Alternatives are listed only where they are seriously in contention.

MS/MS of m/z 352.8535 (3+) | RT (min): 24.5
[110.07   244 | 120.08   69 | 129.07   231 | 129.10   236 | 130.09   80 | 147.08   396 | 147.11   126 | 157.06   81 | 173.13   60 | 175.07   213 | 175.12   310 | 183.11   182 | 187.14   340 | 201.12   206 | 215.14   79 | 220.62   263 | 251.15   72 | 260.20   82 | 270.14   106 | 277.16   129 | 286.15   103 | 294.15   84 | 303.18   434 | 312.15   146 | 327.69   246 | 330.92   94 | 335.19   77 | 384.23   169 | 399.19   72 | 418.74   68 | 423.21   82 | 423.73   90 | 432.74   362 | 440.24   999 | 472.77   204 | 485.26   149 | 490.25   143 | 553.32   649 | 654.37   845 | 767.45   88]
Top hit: SSN[Deamidated]LTIHQR - high
PTMs: deamidation on N3; Chemical formula: C43H73N15O16; Monoisotopic mass: 1055.5360 Da; Precursor mass error: +2.5 ppm; Backbone bonds with an ion: 8 of 8; Source protein: Putative zinc finger protein 355P (ZNF355P, Q9NSJ1); Protein positions: 84-92
Peak identities: 110.07 H immonium, 147.08 a2+, 157.06 b2-H2O+, 175.07 b2+, 175.12 y1+, 187.14 internal LT-CO, 215.14 internal LT, 220.62 y3++, 251.15 internal IH, 277.16 y4++, 286.15 y2-NH3+, 303.18 y2+, 327.69 y5++, 384.23 y6++, 423.21 y3-NH3+, 432.74 y7-H2O++, 440.24 y3+, 485.26 y8++, 553.32 y4+, 654.37 y5+, 767.45 y6+

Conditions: Sample origin: Homo sapiens. Spectra were acquired by HCD fragmentation.